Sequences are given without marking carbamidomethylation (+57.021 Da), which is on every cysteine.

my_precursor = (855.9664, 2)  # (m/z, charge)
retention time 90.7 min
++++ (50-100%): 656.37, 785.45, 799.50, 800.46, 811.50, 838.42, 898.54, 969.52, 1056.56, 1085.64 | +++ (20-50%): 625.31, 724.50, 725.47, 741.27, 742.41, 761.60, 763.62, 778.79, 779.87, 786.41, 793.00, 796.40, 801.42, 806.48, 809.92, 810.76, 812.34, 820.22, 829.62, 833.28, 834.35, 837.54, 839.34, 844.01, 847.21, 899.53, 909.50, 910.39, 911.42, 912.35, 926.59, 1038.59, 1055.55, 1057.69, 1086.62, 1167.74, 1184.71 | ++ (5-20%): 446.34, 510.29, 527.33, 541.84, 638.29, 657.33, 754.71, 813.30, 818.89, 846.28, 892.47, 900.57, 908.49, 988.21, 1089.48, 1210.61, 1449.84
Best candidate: LADNLQSALEPILADK - confident, 99%
Modifications: none; Molecular formula: C75H127N19O26; Mass error: -1.0 ppm; Bond coverage: 9 of 15; Protein match: Cytidine deaminase (cdd, Q8X648); Observed mass: 1709.918 Da; Order not shown by the fragments: A2-L5, P11-I12, L13-A14, D15-K16
Annotated peaks: y4 (446.34) | y6 (656.37) | y7 (785.45) | y8 (898.54) | y9 (969.52) | y10 (1056.56) | y11 (1184.71) | y15²⁺ (799.50) | b5 (527.33) | b7 (742.41) | b9 (926.59) | b10 (1055.55) | b14 (1449.84) | b5-NH3 (510.29) | b6-NH3 (638.29) | b8-NH3 (796.40) | b9-H2O (908.49) | b9-NH3 (909.50) | parent-H2O²⁺ (847.21) | y6 13C (657.33) | y7 13C (786.41) | y8 13C (899.53) | y10 13C (1057.69)

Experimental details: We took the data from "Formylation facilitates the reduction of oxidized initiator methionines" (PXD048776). Material from Escherichia coli was analysed. Enzyme: trypsin. The data were collected using CID fragmentation. Fragment tolerance: 0.5 m/z.